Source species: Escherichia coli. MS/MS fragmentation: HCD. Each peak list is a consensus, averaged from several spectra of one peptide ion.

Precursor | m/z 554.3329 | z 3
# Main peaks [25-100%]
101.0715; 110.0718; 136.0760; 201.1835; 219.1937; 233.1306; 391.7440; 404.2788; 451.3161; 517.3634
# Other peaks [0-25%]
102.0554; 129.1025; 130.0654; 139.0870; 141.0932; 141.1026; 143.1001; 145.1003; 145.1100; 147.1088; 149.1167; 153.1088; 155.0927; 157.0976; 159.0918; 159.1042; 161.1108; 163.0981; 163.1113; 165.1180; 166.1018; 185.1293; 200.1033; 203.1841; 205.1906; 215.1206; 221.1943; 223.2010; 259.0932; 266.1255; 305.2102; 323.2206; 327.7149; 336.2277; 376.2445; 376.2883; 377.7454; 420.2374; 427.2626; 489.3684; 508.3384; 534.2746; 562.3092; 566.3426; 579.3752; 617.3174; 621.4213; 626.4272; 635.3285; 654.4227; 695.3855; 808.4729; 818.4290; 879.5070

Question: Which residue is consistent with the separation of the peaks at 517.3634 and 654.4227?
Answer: Observed 137.0593, residue mass 137.0589, matched to histidine (H).

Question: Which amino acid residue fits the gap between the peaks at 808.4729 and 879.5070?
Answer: Gap 71.0341: alanine (A), residue mass 71.0371.

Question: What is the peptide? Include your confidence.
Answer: [iTRAQ8plex]-VIHQALEDK[iTRAQ8plex] [0.99]

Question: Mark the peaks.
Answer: immonium Q 101.0715, immonium E 102.0554, immonium H 110.0718, int. AL 185.1293, int. QA 200.1033, int. HQ 266.1255, intact tag 305.2102, b3 2+ 327.7149, a1 376.2883, b4 2+ 391.7440, b1 404.2788, b5 2+ 427.2626, y1 451.3161, a2 489.3684, b2 517.3634, y2 566.3426, a3 626.4272, b3 654.4227, y3 695.3855, y4 808.4729, y5 879.5070

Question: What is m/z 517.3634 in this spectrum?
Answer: Peak at m/z 517.3634, assigned b2: the first 2 residues (VI), charge 1+.

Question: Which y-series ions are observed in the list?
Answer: y1, y2, y3, y4 and y5.

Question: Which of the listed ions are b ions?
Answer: b1, b2, b3, b4 and b5.